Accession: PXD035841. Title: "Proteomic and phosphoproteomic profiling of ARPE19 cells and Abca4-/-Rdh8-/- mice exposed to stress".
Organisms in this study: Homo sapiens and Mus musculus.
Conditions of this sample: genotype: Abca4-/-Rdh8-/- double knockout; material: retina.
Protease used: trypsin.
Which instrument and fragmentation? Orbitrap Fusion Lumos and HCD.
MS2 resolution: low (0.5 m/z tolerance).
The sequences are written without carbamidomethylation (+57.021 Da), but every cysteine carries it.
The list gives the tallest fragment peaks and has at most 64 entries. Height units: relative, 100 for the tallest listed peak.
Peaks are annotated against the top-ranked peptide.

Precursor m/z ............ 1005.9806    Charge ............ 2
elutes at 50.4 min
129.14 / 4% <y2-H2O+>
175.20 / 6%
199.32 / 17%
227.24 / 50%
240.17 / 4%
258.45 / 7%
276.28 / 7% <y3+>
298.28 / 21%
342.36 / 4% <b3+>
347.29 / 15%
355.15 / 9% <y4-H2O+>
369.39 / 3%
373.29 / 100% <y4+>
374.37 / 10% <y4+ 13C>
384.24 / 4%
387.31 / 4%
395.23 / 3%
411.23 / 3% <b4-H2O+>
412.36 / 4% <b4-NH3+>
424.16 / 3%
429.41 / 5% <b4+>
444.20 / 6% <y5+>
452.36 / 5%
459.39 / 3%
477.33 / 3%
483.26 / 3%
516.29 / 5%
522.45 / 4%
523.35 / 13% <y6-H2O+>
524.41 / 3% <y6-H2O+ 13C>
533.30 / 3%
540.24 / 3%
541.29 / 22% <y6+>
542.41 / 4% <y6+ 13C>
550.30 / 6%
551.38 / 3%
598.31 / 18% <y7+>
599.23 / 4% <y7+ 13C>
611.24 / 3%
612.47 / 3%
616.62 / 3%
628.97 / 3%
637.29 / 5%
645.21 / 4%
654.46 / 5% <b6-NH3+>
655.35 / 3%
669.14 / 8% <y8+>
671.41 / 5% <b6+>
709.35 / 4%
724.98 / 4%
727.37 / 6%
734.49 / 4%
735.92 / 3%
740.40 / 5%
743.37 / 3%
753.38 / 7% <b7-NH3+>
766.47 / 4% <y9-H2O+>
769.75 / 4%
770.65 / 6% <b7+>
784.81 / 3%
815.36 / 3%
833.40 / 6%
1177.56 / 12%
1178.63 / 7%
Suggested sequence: LGK(+43.01)SNQVEAEGADAGPAPEAG (prob. 85%)
Molecular formula: C82H131N25O34
Theoretical neutral mass: 2009.9290 Da
Explained intensity: 49%
Measured neutral mass: 2009.947 Da